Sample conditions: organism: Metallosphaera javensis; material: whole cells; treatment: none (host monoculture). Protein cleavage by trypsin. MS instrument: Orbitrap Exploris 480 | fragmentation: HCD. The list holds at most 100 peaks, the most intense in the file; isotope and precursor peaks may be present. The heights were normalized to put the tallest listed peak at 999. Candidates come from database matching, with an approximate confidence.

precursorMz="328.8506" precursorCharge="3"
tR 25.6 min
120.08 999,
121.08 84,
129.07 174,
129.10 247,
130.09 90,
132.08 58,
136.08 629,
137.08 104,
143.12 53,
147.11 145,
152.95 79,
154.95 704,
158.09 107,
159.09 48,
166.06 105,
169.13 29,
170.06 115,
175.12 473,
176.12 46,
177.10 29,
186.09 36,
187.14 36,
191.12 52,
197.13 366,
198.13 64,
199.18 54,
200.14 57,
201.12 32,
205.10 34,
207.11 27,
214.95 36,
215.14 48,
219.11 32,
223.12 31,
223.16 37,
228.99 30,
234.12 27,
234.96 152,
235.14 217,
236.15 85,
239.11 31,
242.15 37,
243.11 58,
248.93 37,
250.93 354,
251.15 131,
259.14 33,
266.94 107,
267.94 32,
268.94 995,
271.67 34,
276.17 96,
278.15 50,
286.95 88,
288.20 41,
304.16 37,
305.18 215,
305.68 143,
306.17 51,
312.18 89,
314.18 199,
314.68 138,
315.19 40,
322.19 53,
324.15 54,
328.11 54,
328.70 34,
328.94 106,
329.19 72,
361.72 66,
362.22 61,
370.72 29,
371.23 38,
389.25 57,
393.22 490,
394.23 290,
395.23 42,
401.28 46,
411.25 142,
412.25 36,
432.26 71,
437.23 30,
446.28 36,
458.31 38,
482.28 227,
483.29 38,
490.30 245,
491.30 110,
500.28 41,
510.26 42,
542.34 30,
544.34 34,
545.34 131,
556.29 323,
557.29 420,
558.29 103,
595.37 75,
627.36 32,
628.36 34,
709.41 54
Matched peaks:
175.12 y1
312.18 y2
411.25 y3
482.28 y4
595.37 y5
709.41 y6
205.10 b2
158.09 y1-NH3
556.29 b6-H2O
177.10 a2
243.11 internal GAN
120.08 immonium F
121.08 immonium F 13C
176.12 y1 13C
412.25 y3 13C
483.29 y4 13C
Call: FGANLAVHR
Chance of being right: 0.99
Mods: none
Formula: C44H69N15O11
Monoisotopic mass: 983.5301 Da
Matched intensity: 22%
Backbone bonds with an ion: 7 of 8